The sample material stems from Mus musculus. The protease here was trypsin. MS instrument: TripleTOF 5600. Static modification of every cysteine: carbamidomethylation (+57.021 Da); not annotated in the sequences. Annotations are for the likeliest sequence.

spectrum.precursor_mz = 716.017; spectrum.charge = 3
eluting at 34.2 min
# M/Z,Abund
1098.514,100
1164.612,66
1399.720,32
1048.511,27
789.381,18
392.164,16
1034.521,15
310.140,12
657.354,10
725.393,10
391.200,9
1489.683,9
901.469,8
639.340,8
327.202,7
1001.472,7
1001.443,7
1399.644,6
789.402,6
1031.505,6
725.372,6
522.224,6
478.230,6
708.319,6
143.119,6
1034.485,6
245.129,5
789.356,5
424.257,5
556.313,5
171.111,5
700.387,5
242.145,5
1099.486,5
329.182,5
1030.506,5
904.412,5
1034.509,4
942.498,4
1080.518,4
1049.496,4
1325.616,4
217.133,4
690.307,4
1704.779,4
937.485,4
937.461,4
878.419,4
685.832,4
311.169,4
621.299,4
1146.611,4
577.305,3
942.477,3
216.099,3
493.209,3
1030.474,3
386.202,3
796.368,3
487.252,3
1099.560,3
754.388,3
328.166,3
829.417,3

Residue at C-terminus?
Lysine, symbol K.

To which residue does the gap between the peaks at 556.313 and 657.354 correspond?
Taking the difference yields 101.041, in agreement with threonine (T), residue mass 101.048.

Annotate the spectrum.
391.200: y3 +PM[Oxidation]K
478.230: y4 +S
577.305: y5 +V
789.381: y7 +PD
904.412: y8 +D
1001.472: y9 +P
1098.514: y10 +P
1489.683: y13 +PFM[Oxidation]
1704.779: y15 +NT
171.111: b2 +AV
242.145: b3 +A
329.182: b4 +S
556.313: b6 +LN
657.354: b7 +T
901.469: b9 +PF
1048.511: b10 +M[Oxidation]
327.202: y3-CH4SO
937.461: y9-CH4SO
1034.521: y10-CH4SO
1080.518: y10-H2O
311.169: b4-H2O
424.257: b5-H2O
639.340: b7-H2O
1030.506: b10-H2O
1031.505: b10-NH3
143.119: a2
216.099: internal NT
217.133: internal PF-CO
245.129: internal PF
310.140: internal PPD
386.202: internal ASLN
392.164: internal PFM[Oxidation]
493.209: internal TPFM[Oxidation]

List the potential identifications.
AVASLNTPFM[Oxidation]PPDPDVSPM[Oxidation]K (0.99)

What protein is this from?
Bifunctional epoxide hydrolase 2 (Ephx2, P34914), residues 352 to 371.

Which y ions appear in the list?
y3, y4, y5, y7, y8, y9, y10, y13 and y15.

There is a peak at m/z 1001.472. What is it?
m/z 1001.472 corresponds to y9, i.e. the last 9 residues (PDPDVSPMK), charge 1+.

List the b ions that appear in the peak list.
b2, b3, b4, b6, b7, b9 and b10.